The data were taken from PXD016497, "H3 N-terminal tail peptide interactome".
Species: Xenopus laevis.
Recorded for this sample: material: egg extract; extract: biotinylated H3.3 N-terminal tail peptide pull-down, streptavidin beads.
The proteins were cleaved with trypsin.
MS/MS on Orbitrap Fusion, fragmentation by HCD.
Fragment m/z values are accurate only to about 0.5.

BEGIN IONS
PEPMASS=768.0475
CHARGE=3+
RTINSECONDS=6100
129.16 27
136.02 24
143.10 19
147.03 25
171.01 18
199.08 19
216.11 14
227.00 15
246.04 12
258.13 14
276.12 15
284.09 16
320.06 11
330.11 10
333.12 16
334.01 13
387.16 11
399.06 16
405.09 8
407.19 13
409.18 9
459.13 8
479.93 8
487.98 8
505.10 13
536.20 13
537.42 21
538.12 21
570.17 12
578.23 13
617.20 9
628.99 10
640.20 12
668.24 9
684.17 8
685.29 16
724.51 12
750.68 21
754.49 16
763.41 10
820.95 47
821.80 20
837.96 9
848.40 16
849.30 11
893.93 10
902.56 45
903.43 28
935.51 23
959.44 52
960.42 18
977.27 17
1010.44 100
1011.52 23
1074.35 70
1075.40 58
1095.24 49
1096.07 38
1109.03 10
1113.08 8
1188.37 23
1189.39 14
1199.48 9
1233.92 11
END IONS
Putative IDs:
1. IGITNYDEYSLVREIMEEK	high
Intensity explained: 41%
Precursor neutral mass: 2301.121 Da
Order taken from the database: D7-Y9, S10-V12, R13-I15
Peaks accounted for: 147.03 [y1]; 276.12 [y2]; 405.09 [y3]; 536.20 [y4]; 617.20 [y10 2+]; 820.95 [y13 2+]; 902.56 [y14 2+]; 959.44 [y15 2+]; 640.20 [y15 3+]; 1010.44 [y16 2+]; 1095.24 [y18 2+]; 171.01 [b2]; 284.09 [b3]; 685.29 [b12 2+]; 129.16 [y1-H2O]; 258.13 [y2-H2O]; 387.16 [y3-H2O]; 143.10 [a2]; 136.02 [immonium Y]